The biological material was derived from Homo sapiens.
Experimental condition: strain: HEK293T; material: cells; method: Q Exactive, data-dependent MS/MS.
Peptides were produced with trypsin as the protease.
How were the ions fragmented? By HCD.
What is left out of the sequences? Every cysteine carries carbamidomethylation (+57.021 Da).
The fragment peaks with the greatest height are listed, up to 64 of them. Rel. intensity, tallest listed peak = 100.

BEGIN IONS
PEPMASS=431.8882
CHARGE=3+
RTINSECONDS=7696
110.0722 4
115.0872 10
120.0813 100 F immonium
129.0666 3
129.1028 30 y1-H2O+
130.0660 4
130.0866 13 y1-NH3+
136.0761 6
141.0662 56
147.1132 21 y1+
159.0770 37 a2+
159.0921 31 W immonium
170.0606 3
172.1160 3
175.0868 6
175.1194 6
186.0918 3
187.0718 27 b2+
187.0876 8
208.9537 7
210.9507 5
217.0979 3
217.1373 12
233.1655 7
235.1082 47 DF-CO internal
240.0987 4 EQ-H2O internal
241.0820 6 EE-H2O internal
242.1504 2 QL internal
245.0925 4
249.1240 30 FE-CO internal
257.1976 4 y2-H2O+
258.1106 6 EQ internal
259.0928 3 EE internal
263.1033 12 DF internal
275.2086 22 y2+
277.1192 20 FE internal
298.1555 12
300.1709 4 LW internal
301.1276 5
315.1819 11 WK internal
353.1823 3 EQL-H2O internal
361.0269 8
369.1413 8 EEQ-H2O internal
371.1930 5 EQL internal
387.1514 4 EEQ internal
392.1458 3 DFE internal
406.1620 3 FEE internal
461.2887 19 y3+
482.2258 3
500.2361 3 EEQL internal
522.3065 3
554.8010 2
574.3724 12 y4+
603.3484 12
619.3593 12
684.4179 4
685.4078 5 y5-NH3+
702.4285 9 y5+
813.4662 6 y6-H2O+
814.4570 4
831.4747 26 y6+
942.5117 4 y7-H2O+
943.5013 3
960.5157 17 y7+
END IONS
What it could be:
* ADFEEQLWKK: 0.99
Mods: none
Elemental formula: C60H88N14O18
Intensity explained: 72%
Backbone bonds with an ion: 8 of 9
Source protein: Pericentrin (PCNT, O95613)
Species: Homo sapiens
Precursor neutral mass: 1292.643 Da
Stretches of unproven order: A1-D2